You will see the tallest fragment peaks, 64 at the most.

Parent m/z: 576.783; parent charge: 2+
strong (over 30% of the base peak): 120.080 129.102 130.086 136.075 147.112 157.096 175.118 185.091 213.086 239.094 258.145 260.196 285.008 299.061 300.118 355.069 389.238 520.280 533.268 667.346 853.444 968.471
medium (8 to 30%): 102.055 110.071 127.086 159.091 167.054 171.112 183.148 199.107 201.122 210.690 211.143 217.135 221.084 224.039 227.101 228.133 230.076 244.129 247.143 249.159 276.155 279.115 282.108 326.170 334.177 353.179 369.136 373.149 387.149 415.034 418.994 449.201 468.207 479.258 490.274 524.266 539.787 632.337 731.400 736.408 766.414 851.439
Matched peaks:
102.055 → imm(E)
120.080 → imm(F)
129.102 → y1-H2O
130.086 → y1-NH3
147.112 → y1
157.096 → a2
185.091 → b2
213.086 → internal PD
247.143 → internal VF
258.145 → y2-H2O
276.155 → y2
279.115 → internal FM
282.108 → b3-H2O
300.118 → b3
334.177 → y5++
369.136 → b4-H2O
387.149 → b4
389.238 → y3
449.201 → internal DSVF
468.207 → b5-H2O
520.280 → y4
524.266 → y9-H2O++
533.268 → y9++
667.346 → y5
766.414 → y6
853.444 → y7
968.471 → y8
Assignment: SPDSVFMLEK
Probability: 0.99
Modified residues: none
Theoretical neutral mass: 1151.5533 Da
Backbone bonds with an ion: 9 of 9
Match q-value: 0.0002
Neutral mass: 1151.551 Da

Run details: Protein cleavage by trypsin. Acquisition was done on Q Exactive HF.